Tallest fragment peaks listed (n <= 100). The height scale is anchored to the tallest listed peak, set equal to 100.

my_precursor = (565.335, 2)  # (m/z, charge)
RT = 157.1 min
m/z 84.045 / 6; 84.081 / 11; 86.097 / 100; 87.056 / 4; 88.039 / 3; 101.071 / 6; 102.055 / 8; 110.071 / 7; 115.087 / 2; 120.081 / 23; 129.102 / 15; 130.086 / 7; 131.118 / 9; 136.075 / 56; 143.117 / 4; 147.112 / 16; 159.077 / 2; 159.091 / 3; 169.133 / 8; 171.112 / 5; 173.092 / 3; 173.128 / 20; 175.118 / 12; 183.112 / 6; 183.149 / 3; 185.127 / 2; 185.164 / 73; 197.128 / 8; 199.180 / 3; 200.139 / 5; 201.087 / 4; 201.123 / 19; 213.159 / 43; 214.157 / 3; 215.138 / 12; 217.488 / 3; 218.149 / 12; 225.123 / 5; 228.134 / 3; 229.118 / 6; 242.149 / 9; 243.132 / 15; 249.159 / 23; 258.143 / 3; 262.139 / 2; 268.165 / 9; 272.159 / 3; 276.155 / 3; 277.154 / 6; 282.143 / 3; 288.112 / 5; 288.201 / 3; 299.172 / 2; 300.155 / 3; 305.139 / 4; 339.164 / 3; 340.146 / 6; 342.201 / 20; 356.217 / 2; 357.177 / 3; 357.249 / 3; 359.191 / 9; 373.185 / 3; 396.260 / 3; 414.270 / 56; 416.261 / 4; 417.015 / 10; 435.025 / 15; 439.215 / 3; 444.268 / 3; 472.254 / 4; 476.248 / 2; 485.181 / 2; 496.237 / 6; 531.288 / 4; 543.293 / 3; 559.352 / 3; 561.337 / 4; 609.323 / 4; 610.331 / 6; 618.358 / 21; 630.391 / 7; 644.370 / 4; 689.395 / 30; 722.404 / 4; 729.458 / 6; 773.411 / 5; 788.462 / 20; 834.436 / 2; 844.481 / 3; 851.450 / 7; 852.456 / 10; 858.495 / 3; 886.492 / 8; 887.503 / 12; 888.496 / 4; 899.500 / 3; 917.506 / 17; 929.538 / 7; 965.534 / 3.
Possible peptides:
- VLEVAGFPVAK	almost certain, 99%
Chemical formula: C54H88N12O14 | Theoretical neutral mass: 1128.6543 Da | Intensity explained: 61% | Backbone bonds with an ion: 8 of 10 | Protein's organism: Danio rerio
Fragment matches: 147.112 (y(1)); 218.149 (y(2)); 414.270 (y(4)); 561.337 (y(5)); 618.358 (y(6)); 689.395 (y(7)); 788.462 (y(8)); 917.506 (y(9)); 213.159 (b(2)); 342.201 (b(3)); 129.102 (y(1)-H2O); 130.086 (y(1)-NH3); 200.139 (y(2)-H2O); 201.123 (y(2)-NH3); 396.260 (y(4)-H2O); 899.500 (y(9)-H2O); 965.534 (b(10)-H2O); 185.164 (a(2)); 143.117 (internal VA-CO); 169.133 (internal PV-CO); 171.112 (internal VA); 197.128 (internal PV); 215.138 (internal LE-CO); 225.123 (internal LE-H2O); 228.134 (internal VAG); 229.118 (internal EV); 243.132 (internal LE); 268.165 (internal PVA); 282.143 (internal EVA-H2O); 300.155 (internal EVA); 357.177 (internal EVAG); 373.185 (internal AGFP); 84.045 (Imm-E-H2O); 84.081 (Imm-K-NH3); 86.097 (Imm-L/I); 102.055 (Imm-E); 120.081 (Imm-F)
Probable second peptide in the scan: LQLELDQLR/2 at m/z 564.32, with 175.118 (y(1)); 242.149 (b(2)); 288.201 (y(2)); 416.261 (y(3)); 531.288 (y(4)); 644.370 (y(5)); 773.411 (y(6)); 886.492 (y(7))

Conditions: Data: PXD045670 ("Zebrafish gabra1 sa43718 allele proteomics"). Taxon: Danio rerio. Experimental condition: material: whole brain homogenate. Proteins were subjected to digestion with trypsin. Instrument used: Q Exactive.